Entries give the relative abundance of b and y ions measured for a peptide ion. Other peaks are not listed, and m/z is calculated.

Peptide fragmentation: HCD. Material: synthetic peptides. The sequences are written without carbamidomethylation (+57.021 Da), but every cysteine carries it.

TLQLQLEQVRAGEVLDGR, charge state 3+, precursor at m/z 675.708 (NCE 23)
1053.59 2% (b9)
962.53 2% (y17++)
905.99 97% (y16++)
897.49 15% (b16++)
841.96 100% (y15++)
826.47 2% (b7)
816.42 3% (y8)
785.42 73% (y14++)
745.38 2% (y7)
733.90 1% (b13++)
721.39 50% (y13++)
697.42 6% (b6)
664.85 43% (y12++)
640.87 3% (b11++)
605.35 3% (b10++)
600.33 16% (y11++)
584.34 7% (b5)
559.32 3% (y5)
536.30 9% (y10++)
486.76 12% (y9++)
460.25 3% (y4)
456.28 13% (b4)
343.20 28% (b3)
232.14 7% (y2)
215.14 30% (b2)

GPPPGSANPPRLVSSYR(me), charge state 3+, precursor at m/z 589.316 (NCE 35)
806.43 100% (y15++)
757.91 77% (y14++)
738.41 1% (y6)
709.38 12% (y13++)
680.87 3% (y12++)
637.35 2% (y11++)
625.33 1% (y5)
601.84 2% (y10++)
544.81 5% (y9++)
252.13 4% (b3)
189.13 8% (y1)
155.08 28% (b2)
136.07 3% (imm Y)

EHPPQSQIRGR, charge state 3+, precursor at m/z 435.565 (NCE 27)
519.79 100% (y9++)
471.27 13% (y8++)
267.11 16% (b2)

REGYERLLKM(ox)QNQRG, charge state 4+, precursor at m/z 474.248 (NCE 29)
602.30 3% (y5)
573.32 7% (b9++)
509.28 4% (b8++)
474.24 100% (y4)
360.20 3% (y3)
343.17 1% (b3)

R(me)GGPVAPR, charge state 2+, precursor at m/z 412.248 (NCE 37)
653.37 100% (y7)
649.38 20% (b7)
596.35 26% (y6)
552.33 94% (b6)
481.29 48% (b5)
343.21 22% (y3)
285.17 42% (b3)
272.17 28% (y2)
175.12 81% (y1)

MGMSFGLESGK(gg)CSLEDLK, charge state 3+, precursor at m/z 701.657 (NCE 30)
1379.65 26% (y11)
1250.60 65% (y10)
1163.57 45% (y9)
1106.55 20% (y8)
986.46 71% (y17++)
892.43 78% (y15++)
864.41 100% (y7)
848.91 68% (y14++)
775.38 71% (y13++)
746.87 26% (y12++)
704.38 45% (y6)
690.33 25% (y11++)
625.81 29% (y10++)
617.35 27% (y5)
582.29 25% (y9++)
504.27 42% (y4)
407.14 13% (b4)
375.22 42% (y3)
320.11 30% (b3)
260.20 81% (y2)
189.07 89% (b2)
147.11 58% (y1)

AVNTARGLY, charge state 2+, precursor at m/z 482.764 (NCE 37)
893.48 3% (y8)
794.42 100% (y7)
783.45 3% (b8)
680.37 27% (y6)
670.36 5% (b7)
613.34 6% (b6)
579.32 17% (y5)
508.29 5% (y4)
352.19 3% (y3)
295.17 1% (y2)
285.16 2% (b3)
182.08 13% (y1)
171.11 18% (b2)